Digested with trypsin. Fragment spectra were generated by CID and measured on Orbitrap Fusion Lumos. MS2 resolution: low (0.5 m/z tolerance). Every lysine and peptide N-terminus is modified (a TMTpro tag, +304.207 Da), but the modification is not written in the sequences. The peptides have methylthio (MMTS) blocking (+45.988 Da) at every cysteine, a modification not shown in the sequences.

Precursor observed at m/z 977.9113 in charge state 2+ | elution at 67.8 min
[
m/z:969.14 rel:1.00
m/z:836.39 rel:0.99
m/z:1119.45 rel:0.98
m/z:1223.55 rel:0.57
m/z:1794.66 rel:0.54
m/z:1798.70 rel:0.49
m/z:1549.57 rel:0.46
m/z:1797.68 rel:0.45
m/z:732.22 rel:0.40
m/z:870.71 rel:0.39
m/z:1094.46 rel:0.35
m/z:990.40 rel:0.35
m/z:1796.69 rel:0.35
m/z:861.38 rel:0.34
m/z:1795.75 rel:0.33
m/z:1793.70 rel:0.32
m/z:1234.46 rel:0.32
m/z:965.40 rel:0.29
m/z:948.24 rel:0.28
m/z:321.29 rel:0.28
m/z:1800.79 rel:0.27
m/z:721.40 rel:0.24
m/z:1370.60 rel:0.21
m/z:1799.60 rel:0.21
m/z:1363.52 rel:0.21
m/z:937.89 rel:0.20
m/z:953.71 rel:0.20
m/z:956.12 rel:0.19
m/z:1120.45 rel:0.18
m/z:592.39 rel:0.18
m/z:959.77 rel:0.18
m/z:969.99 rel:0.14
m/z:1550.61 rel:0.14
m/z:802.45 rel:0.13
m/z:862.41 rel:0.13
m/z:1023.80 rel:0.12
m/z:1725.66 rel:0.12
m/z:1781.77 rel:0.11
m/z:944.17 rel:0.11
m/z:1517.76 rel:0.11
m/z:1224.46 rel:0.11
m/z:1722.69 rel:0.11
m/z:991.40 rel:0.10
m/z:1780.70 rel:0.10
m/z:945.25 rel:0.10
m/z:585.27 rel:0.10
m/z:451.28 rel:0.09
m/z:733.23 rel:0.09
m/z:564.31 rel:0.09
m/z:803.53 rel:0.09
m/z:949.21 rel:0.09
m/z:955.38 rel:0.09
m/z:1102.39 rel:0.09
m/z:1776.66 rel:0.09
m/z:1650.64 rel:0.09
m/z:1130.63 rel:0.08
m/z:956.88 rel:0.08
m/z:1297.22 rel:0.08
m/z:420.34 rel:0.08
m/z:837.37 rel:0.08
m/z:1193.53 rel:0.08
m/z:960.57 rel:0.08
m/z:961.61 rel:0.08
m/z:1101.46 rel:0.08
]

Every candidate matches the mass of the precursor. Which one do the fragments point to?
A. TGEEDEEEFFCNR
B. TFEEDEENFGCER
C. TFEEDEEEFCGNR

A fits best. A count of matched b and y ions gives 17 for A, 2 for B and 2 for C.

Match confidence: firm, 99%
Peak annotations: 969.14 precursor-H2O²⁺, 836.39 b5, 1119.45 y8, 1223.55 b8, 1549.57 y12, 732.22 y5, 1094.46 b7, 990.40 y7, 861.38 y6, 1234.46 y9, 965.40 b6, 721.40 b4, 1370.60 b9, 1363.52 y10, 1120.45 y8 isotope, 592.39 b3, 1550.61 y12 isotope, 862.41 y6 isotope, 1781.77 b12 isotope, 1517.76 b10, 1224.46 b8 isotope, 991.40 y7 isotope, 1780.70 b12, 585.27 y4, 733.23 y5 isotope, 564.31 a3, 1102.39 y8-NH3, 837.37 b5 isotope, 1101.46 y8-H2O